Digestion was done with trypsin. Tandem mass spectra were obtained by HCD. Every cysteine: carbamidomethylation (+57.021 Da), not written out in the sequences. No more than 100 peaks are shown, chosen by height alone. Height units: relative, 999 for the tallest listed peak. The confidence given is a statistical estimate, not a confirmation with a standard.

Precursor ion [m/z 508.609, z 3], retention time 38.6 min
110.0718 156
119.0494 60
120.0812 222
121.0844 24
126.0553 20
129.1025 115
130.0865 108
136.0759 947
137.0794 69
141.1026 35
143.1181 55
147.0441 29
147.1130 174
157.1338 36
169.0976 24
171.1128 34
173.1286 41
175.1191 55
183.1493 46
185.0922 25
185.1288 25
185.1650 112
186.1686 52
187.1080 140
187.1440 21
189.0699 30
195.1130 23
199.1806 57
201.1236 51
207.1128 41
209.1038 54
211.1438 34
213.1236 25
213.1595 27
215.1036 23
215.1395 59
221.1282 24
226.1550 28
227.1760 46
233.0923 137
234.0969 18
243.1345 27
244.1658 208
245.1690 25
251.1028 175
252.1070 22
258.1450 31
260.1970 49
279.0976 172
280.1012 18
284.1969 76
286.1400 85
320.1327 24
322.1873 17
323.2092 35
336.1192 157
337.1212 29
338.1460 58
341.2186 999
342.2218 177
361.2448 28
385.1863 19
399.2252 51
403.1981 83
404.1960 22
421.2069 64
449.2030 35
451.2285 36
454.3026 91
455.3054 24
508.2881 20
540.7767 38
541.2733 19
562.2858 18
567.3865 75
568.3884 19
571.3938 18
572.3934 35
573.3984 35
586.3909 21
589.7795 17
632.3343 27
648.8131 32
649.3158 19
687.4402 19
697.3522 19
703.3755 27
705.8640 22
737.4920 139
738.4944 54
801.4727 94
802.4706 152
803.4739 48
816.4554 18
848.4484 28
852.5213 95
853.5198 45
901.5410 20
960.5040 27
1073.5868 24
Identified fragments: {"110.0718": "imm. H", "129.1025": "y1-H2O", "130.0865": "y1-NH3", "147.1130": "y1", "215.1395": "a2", "243.1345": "b2", "260.1970": "y2", "361.2448": "y3", "451.2285": "b4", "632.3343": "y11-H2O^2+", "697.3522": "y12-NH3^2+", "705.8640": "y12^2+", "960.5040": "y8", "1073.5868": "y9"}
Ranking:
- IEAHIENDQLTIK (0.90)
PTMs: none
Molecular formula: C66H110N18O23
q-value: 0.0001